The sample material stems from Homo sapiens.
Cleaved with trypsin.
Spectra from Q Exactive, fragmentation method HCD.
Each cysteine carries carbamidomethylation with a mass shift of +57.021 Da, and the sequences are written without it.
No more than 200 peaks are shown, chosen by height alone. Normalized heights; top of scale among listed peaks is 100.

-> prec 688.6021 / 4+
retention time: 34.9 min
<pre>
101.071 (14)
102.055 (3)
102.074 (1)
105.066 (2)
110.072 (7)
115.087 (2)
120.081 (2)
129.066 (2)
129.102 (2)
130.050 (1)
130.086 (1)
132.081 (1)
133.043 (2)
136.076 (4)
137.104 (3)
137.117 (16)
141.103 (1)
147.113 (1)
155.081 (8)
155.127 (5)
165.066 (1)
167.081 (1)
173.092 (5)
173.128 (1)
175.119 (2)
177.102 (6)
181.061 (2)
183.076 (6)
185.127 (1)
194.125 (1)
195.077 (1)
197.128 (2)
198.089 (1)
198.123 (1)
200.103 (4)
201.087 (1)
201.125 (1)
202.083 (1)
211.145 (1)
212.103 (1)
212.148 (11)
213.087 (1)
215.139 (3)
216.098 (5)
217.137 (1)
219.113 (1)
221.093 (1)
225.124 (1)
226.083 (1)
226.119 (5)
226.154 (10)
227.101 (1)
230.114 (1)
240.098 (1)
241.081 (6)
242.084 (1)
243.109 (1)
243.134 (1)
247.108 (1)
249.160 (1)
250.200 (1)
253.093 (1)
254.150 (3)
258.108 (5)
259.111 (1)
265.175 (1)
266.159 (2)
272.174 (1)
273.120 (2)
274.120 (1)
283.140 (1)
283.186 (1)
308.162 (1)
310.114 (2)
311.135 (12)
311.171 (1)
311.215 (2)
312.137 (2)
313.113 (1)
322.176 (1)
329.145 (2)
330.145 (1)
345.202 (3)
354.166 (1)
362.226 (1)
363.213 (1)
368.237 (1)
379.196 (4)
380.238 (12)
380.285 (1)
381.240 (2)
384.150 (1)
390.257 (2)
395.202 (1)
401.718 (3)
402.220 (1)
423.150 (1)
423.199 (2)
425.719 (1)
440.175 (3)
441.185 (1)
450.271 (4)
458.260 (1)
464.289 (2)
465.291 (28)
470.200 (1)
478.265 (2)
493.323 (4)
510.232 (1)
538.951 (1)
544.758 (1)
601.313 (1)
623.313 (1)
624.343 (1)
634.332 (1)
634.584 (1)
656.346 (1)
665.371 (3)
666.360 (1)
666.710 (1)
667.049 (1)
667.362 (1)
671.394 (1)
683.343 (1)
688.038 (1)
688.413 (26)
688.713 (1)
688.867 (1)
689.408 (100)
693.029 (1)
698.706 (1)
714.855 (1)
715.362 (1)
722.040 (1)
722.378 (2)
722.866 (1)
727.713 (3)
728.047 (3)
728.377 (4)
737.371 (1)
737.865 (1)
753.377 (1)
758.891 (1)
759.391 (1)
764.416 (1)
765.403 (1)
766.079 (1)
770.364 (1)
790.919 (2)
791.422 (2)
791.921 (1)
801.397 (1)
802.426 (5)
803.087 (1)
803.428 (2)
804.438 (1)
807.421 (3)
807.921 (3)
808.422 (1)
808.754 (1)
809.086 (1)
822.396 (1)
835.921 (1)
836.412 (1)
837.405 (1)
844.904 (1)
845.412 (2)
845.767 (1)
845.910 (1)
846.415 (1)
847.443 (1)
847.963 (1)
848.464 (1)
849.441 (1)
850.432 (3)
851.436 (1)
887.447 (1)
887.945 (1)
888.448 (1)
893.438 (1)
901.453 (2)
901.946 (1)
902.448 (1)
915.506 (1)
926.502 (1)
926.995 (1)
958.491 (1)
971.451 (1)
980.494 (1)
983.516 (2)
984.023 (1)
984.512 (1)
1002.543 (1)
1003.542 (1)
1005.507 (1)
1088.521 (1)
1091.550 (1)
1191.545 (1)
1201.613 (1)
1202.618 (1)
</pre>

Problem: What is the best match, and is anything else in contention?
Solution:
1. EAQELSQNSAIK(+8)QDAQSLHGDIPQK(+8) (0.99)

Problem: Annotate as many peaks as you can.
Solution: imm Q = 101.071; a1 = 102.055; imm Q 13C = 102.074; imm H = 110.072; y1-H2O = 137.117; y1 = 155.127; a2 = 173.092; b2-H2O = 183.076; b2 = 201.087; y2-H2O = 265.175; y2-NH3 = 266.159; int. NSA = 273.120; y2 = 283.186; int. HGD = 310.114; b3-H2O = 311.135; b3-H2O 13C = 312.137; b3 = 329.145; b3 13C = 330.145; y3-H2O = 362.226; y3-NH3 = 363.213; y3 = 380.238; y3 13C = 381.240; int. SLHG = 395.202; y7++ = 401.718; y7++ 13C = 402.220; int. LHGD = 423.199; b4-H2O = 440.175; y8++ = 458.260; y4 = 493.323; y6 = 665.371; y19+++ = 698.706; y13++ = 722.866; y20+++ = 727.713; y20+++ 13C = 728.047; y20+++ 13C2 = 728.377; y21+++ = 765.403; y14++ = 790.919; y14++ 13C = 791.422; y14++ 13C2 = 791.921; y7 = 802.426; y7 13C = 803.428; y7 13C2 = 804.438; y8 = 915.506; y17++ = 926.502; y18++ = 983.516; y18++ 13C = 984.023; y9 = 1002.543; y9 13C = 1003.542

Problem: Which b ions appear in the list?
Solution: b2 and b3.

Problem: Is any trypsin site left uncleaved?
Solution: Missed cleavages: none.

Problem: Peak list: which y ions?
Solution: y1, y2, y3, y4, y6, y7, y8, y9, y13, y14, y17, y18, y19, y20 and y21.

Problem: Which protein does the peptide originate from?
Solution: Nucleolar RNA helicase 2 (DDX21, Q9NR30), residues 450 to 474.